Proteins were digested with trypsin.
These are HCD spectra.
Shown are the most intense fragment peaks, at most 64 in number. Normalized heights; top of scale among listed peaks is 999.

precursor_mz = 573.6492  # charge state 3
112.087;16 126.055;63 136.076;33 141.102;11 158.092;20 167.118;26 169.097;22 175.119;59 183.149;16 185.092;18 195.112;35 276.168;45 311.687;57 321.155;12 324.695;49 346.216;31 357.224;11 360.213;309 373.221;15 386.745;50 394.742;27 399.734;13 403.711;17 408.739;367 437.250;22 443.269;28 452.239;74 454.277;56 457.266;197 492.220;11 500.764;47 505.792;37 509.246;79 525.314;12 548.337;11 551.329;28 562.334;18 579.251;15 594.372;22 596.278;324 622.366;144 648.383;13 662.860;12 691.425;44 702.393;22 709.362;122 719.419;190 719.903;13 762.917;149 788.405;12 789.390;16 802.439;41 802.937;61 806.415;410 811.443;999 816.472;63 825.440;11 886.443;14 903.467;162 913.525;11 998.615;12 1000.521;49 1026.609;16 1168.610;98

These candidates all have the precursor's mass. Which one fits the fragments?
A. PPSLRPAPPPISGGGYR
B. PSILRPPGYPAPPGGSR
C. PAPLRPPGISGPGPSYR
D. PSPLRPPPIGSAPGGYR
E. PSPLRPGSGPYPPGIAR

It's A: PPSLRPAPPPISGGGYR. Number of matched b and y ions: 26 for A, 3 for B, 3 for C, 10 for D and 9 for E.

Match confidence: very strong
Ion assignments: 175.119 y1, 509.246 y5, 596.278 y6, 709.362 y7, 806.415 y8, 403.711 y8²⁺, 903.467 y9, 452.239 y9²⁺, 1000.521 y10, 500.764 y10²⁺, 1168.610 y12, 762.917 y15²⁺, 811.443 y16²⁺, 195.112 b2, 551.329 b5, 276.168 b5²⁺, 648.383 b6, 324.695 b6²⁺, 719.419 b7, 360.213 b7²⁺, 816.472 b8, 408.739 b8²⁺, 913.525 b9, 457.266 b9²⁺, 505.792 b10²⁺, 562.334 b11²⁺, 158.092 y1-NH3, 321.155 y2-NH3, 492.220 y5-NH3, 579.251 y6-NH3, 788.405 y8-H2O, 789.390 y8-NH3, 886.443 y9-NH3, 802.439 y16-H2O²⁺, 802.937 y16-NH3²⁺, 702.393 b7-NH3, 399.734 b8-H2O²⁺, 167.118 a2, 691.425 a7, 141.102 internal PA-CO, 169.097 internal PA, 185.092 internal PS, 357.224 internal SLR, 454.277 internal PSLR, 622.366 internal PSLRPA, 112.087 immonium R-NH3, 136.076 immonium Y